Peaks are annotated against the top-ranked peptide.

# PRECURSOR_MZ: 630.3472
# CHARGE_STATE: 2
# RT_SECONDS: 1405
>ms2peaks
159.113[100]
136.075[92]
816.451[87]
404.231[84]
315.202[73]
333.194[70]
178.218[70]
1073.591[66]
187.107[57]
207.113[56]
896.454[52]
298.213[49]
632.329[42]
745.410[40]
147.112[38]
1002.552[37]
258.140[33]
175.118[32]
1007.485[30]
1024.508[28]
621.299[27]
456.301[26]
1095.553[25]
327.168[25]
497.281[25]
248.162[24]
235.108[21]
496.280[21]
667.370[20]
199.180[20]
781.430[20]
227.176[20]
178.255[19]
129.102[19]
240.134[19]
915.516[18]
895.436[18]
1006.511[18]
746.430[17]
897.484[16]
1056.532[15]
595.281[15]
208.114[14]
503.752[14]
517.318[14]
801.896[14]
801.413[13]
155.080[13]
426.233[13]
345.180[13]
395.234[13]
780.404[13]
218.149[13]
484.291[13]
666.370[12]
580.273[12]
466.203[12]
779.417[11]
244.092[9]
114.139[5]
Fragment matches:
147.112 → y1
218.149 → y2
315.202 → y3
632.329 → y6
745.410 → y7
915.516 → y9
1002.552 → y10
1073.591 → y11
187.107 → b2
258.140 → b3
345.180 → b4
816.451 → b9
129.102 → y1-H2O
240.134 → b3-H2O
327.168 → b4-H2O
426.233 → b5-H2O
497.281 → b6-H2O
1095.553 → b12-H2O
159.113 → a2
Likeliest peptide: SVASVALSTEPAK
Est. probability: 99%
PTMs: none
Formula: C54H94N14O20
Share of listed intensity explained: 41%
Cleavages seen: 9 of 12
Protein: Uncharacterized protein (I4F81_010269, A0ACC3CBV3)
Residues: 32-44
Residues the ladder does not order: S1-V2, V5-A6, S8-T9

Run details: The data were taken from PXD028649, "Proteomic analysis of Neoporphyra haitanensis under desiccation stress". Species: Pyropia haitanensis. Sample conditions: material: thalli; treatment: desiccation to 5% relative water content. Proteins were subjected to digestion with trypsin. Instrument used: Orbitrap Fusion Lumos. Fragmentation used: HCD.